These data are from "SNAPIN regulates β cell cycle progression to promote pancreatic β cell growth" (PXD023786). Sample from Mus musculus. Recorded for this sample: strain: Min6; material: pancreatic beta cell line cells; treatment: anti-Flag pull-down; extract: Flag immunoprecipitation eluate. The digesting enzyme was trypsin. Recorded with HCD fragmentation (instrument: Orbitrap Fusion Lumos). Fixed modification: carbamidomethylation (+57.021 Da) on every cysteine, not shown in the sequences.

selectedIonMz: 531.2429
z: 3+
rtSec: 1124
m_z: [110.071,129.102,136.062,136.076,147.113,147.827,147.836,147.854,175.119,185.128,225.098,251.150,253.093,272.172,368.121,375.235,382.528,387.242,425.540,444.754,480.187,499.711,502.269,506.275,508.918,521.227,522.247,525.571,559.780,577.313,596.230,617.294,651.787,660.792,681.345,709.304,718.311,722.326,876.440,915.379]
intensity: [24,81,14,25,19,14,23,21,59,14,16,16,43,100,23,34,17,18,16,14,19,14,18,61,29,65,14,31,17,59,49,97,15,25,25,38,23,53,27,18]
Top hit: MGEEERERAEAER (low, 60%)
Assignments: 175.119: y1 | 425.540: y10+++ | 525.571: p-NH3+++ | 709.304: b12++ | 722.326: y12-NH3++